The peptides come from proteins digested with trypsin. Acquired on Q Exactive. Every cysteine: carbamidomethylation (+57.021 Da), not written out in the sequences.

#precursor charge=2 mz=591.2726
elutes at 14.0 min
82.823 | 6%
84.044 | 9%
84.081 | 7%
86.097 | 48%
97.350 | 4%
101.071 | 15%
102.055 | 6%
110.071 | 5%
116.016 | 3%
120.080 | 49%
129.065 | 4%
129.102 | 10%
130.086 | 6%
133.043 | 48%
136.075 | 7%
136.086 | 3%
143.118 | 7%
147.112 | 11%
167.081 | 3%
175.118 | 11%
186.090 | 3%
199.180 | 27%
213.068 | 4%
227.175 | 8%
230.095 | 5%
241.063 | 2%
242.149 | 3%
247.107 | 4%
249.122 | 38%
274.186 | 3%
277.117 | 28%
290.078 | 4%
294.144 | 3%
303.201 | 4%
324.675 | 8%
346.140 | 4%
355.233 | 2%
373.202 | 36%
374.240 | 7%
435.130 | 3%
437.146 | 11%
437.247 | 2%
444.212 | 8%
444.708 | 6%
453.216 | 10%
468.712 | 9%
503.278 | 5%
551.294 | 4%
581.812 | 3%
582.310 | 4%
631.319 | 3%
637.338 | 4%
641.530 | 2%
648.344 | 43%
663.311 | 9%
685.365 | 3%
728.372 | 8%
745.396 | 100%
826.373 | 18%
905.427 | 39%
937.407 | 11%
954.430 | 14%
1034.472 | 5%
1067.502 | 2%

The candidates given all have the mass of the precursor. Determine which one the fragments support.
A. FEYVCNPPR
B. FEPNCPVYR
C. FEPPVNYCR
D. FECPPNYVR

D
In terms of matched b and y ions, the counts are 5 for A, 6 for B, 5 for C and 13 for D.

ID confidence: 99%
Peaks accounted for: 84.044: immonium E-H2O, 102.055: immonium E, 120.080: immonium F, 133.043: immonium C(cam), 136.075: immonium Y, 175.118: y1, 249.122: a2, 274.186: y2, 277.117: b2, 290.078: int(EC), 324.675: y5^2, 373.202: y6^2, 437.146: b3, 437.247: y3, 444.708: y7-NH3^2, 453.216: y7^2, 551.294: y4, 631.319: y5-NH3, 648.344: y5, 728.372: y6-NH3, 745.396: y6, 905.427: y7, 1034.472: y8